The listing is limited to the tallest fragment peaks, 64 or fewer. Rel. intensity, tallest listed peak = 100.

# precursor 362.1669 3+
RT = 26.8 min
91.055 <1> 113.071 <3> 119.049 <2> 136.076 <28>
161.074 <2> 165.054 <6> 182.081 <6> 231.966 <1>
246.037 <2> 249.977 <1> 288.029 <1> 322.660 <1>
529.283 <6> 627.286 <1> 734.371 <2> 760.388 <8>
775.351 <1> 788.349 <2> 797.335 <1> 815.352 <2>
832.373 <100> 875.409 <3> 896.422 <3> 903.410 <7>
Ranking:
* GMDRRTDAY (0.90)
Theoretical neutral mass: 1083.4767 Da | Explained intensity: 81% | Cleavages seen: 3 of 8 | Taxon: Homo sapiens | Observed mass: 1083.479 Da | Order taken from the database: G1-M2, D3-D7
Fragment annotation: 136.076: immonium Y; 161.074: a2; 182.081: y1; 529.283: int(DRRT); 815.352: b7-NH3; 832.373: b7; 875.409: a8; 896.422: y7; 903.410: b8

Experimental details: Source species: Homo sapiens. Recorded for this sample: extract: MHC class I immunoprecipitated peptides. Protease treatment was omitted before the peptides were measured. Instrument: orbitrap.